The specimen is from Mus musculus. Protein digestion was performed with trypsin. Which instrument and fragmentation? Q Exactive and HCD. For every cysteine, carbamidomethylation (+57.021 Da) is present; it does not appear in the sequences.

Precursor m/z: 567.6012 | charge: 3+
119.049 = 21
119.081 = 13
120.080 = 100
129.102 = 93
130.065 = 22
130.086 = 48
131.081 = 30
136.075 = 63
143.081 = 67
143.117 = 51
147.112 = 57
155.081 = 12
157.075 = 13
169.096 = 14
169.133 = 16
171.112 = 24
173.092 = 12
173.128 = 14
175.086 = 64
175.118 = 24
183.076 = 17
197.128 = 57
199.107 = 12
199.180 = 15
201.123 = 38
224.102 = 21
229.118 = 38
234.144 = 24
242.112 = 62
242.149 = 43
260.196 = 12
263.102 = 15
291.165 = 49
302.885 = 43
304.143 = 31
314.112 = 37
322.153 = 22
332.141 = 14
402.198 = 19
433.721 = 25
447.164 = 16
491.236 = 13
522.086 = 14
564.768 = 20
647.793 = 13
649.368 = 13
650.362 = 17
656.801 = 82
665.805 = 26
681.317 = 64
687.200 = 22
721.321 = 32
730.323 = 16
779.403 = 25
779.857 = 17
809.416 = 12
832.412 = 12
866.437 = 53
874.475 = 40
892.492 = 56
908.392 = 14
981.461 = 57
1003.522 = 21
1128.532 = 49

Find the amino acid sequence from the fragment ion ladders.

The precursor m/z of 567.6012 at charge 3+ translates to a neutral mass of 1699.782 Da.

y series, C-terminal end first, starting from the mass of water plus a proton (19.018):
y1 147.112: +128.094 = K
y2 234.144: +87.032 = S
y3 291.165: +57.021 = G
y 681.317: +390.152 = a gap, left open
y 809.416: +128.099 = K
y 866.437: +57.021 = G
y 981.461: +115.024 = D
y 1128.532: +147.071 = F
MH+ - last y ion: 572.26 = a gap, left open

b-ion series, N-terminus onward, starting at 1.007 (a proton):
b2 143.081: +142.074 = maybe A + A
b3 242.149: +99.068 = V

b 242.149 plus y 1128.532 differs from the neutral mass plus two protons by 331.12 = a gap, left open

Together the steps give <142.074>V<331.12>FDGK<390.152>GSK, with each open stretch written as its mass.

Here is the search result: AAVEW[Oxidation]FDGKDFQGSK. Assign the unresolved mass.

142.074 Da is AA, whose residues add up to 142.074.
331.12 Da is EW[Oxidation], whose residues add up to 331.117.
390.152 Da is DFQ, whose residues add up to 390.154.
Whole peptide: calculated 1699.784 Da, measured 1699.782.

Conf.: 0.90
Peak annotations: imm. F 120.080 | y1-H2O 129.102 | y11-H2O²⁺ 656.801 | b2 143.081 | y6 681.317 | y1 147.112 | y9 981.461 | y8 866.437 | internal AV-CO 143.117 | y10 1128.532 | y3 291.165 | y1-NH3 130.086 | b3 242.149 | internal VE-CO 201.123 | internal VE 229.118 | y12-H2O²⁺ 721.321 | y11²⁺ 665.805 | y8²⁺ 433.721 | y2 234.144 | internal AV 171.112 | y10²⁺ 564.768 | y4-NH3 402.198 | y13²⁺ 779.857 | y12²⁺ 730.323 | internal FD 263.102 | y9²⁺ 491.236 | y7 809.416